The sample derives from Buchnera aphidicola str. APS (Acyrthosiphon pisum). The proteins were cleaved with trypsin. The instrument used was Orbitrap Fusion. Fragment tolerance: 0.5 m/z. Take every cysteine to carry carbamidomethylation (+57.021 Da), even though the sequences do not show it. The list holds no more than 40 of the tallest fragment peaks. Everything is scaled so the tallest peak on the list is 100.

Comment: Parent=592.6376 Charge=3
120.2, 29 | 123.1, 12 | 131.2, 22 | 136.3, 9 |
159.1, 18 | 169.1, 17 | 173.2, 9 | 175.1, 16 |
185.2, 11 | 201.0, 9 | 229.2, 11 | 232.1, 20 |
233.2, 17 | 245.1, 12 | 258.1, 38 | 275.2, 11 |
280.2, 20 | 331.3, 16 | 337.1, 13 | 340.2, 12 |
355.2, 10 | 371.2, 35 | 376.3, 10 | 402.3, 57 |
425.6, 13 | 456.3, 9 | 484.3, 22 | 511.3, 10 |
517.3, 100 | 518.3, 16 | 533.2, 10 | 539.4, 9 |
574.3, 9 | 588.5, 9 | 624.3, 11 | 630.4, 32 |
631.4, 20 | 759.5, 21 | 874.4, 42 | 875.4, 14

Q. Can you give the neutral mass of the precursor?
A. It comes to 1774.891 Da, via (m/z − 1.00728) × 3.

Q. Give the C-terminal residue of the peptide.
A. The residue is arginine (R).

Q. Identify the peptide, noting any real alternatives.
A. SAPCIIFIDEIDAVGR (firm, 99%)

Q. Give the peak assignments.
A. imm. F = 120.2, a2+ = 131.2, b2+ = 159.1, y1+ = 175.1, y2+ = 232.1, y3+ = 331.3, y4+ = 402.3, b5-H2O+ = 511.3, y5+ = 517.3, y5+ isotope = 518.3, b6-H2O+ or y11++ = 624.3, y6+ = 630.4, y7+ = 759.5, y8+ = 874.4, y8+ isotope = 875.4

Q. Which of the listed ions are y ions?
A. y1, y2, y3, y4, y5, y6, y7 and y8.

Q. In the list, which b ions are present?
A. b2.